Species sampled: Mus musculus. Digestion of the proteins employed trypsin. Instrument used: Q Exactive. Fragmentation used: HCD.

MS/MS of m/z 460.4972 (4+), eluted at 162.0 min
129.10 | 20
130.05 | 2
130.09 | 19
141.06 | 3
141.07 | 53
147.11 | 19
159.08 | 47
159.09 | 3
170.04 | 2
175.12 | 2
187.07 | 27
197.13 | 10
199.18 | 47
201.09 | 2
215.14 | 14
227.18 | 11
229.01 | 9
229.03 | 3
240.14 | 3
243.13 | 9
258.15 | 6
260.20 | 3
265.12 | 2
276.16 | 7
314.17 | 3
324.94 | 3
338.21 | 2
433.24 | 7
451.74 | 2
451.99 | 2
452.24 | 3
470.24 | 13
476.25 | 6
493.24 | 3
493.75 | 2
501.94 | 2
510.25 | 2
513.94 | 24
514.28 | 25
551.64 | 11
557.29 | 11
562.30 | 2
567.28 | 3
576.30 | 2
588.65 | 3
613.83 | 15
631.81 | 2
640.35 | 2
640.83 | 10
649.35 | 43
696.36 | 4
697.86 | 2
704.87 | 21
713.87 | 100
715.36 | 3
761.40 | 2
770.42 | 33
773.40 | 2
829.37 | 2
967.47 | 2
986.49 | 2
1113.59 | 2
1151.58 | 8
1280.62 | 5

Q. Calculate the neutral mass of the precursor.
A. 1837.960 Da, where the mass equals 4 times (m/z − 1.00728).

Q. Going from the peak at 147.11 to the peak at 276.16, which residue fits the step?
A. The interval measures 129.05 and matches glutamate (E), residue mass 129.04.

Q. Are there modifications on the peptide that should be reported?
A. No, none.

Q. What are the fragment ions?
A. y1-H2O at 129.10 | y1-NH3 at 130.09 | y1 at 147.11 | a2 at 159.08 | b2 at 187.07 | int. LL-CO at 199.18 | int. EA at 201.09 | int. EL-CO at 215.14 | int. LL at 227.18 | int. EL at 243.13 | y2-H2O at 258.15 | y2 at 276.16 | int. LEA at 314.17 | y11 3+ at 433.24 | y12 3+ at 476.25 | y8 2+ at 493.24 | y13 3+ at 513.94 | y13 3+ isotope at 514.28 | y14 3+ at 551.64 | y9 2+ at 557.29 | y5 at 567.28 | y10 2+ at 613.83 | y11-H2O 2+ at 640.35 | y11 2+ at 649.35 | y12-H2O 2+ at 704.87 | y12 2+ at 713.87 | y13 2+ at 770.42 | y7 at 829.37 | y8-H2O at 967.47

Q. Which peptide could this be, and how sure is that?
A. GELLEAIKRDFGSFEK (0.99)

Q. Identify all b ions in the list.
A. b2.

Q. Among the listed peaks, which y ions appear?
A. y1, y2, y5, y7, y8, y9, y10, y11, y12, y13 and y14.

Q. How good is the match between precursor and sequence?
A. A theoretical m/z of 460.4966 puts the error at +1.2 ppm.

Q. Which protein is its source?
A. Superoxide dismutase [Mn], mitochondrial (Sod2, P09671), residues 115 to 130.